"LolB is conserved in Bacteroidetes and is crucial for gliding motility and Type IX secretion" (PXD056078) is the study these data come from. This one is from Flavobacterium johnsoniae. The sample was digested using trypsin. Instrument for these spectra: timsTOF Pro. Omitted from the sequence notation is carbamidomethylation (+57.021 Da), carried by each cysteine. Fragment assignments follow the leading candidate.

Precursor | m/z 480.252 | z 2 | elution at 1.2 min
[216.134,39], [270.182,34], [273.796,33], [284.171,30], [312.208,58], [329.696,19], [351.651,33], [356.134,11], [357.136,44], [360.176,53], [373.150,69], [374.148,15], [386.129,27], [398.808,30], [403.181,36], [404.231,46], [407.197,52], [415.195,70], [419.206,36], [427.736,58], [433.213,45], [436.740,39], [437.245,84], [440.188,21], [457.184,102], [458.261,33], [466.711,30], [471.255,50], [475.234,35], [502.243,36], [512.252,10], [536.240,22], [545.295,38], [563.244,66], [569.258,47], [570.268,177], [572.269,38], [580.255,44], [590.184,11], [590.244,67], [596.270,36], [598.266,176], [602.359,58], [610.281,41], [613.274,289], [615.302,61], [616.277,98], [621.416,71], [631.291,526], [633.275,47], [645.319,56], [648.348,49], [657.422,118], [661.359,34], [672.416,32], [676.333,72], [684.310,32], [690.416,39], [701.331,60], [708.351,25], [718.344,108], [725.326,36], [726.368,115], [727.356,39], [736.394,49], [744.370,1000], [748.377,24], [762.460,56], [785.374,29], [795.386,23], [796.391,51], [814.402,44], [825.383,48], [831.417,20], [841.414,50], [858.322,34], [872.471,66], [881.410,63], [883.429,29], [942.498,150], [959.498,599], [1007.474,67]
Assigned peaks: 284.171 (y2 +HK) | 502.243 (y4 +SM) | 631.291 (y5 +E) | 744.370 (y6 +L) | 872.471 (y7 +K) | 436.740 (y7(2+)) | 216.134 (b2 +SK) | 458.261 (b4 +LE) | 545.295 (b5 +S) | 676.333 (b6 +M) | 407.197 (b7(2+) +H) | 613.274 (y5-H2O) | 726.368 (y6-H2O) | 427.736 (y7-H2O(2+)) | 795.386 (b7-H2O) | 959.498 (p)
Possible identities:
#1 SKLESMHK (confidence 0.99)
Modifications: none
Molecular formula: C40H70N12O13S
Calculated monoisotopic mass: 958.4906 Da
Matched intensity: 47%
Bonds covered: 7 of 7
Source protein: Na+/H+ antiporter (Fjoh_4062, A5FCK8)
Position in protein: 496-503
Taxon: Flavobacterium johnsoniae
Stretches of unproven order: none